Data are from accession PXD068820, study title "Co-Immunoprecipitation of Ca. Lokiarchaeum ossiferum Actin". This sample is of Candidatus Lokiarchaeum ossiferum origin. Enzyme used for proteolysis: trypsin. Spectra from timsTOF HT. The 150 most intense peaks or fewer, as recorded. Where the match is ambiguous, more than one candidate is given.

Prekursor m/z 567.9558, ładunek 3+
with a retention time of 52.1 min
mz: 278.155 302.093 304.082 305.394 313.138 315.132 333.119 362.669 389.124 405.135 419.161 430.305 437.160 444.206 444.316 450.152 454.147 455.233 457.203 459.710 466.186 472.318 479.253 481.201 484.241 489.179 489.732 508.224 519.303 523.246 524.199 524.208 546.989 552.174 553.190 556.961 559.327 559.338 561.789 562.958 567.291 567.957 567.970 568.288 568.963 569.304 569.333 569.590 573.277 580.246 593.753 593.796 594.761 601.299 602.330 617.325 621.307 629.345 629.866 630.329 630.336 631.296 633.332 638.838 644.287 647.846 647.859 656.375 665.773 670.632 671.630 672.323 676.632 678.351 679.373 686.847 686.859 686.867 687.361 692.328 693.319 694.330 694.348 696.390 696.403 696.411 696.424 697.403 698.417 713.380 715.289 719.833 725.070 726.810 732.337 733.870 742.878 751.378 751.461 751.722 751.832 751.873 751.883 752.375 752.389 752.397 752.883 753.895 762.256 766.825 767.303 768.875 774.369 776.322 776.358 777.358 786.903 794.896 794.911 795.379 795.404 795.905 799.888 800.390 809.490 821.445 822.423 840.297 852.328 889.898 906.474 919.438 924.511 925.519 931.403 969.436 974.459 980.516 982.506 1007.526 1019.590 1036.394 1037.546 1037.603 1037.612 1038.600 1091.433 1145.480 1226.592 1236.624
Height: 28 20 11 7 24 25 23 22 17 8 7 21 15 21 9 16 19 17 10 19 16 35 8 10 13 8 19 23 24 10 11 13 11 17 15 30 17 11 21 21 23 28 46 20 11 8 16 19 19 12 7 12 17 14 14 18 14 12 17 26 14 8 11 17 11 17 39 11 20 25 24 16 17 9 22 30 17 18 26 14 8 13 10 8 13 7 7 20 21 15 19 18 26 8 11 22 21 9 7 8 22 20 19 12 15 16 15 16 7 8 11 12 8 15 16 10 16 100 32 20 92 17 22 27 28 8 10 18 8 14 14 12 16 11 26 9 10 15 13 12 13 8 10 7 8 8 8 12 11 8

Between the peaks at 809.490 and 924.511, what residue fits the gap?
A gap of 115.021 fits aspartate (D), residue mass 115.027.

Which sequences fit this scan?
  LSEDGYLDLHDLIAK, probability 0.99

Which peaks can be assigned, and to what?
y4 at 444.316; y9^2 at 519.303; precursor^3 at 567.957; precursor^3 isotope at 568.288; y11^2 at 629.345; y12-NH3^2 at 678.351; y6-NH3 at 679.373; y12^2 at 686.859; y12^2 isotope at 687.361; y6 at 696.403; y13^2 at 751.378; y14^2 at 794.896; y14^2 isotope at 795.404; y14^2 2nd isotope at 795.905; y7 at 809.490; y8 at 924.511; y8 isotope at 925.519; y9-H2O at 1019.590; y9 at 1037.603; y9 isotope at 1038.600

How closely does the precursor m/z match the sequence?
The calculated value is m/z 567.9613, and the resulting error is -9.7 ppm.

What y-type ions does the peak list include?
y4, y6, y7, y8, y9, y11, y12, y13 and y14.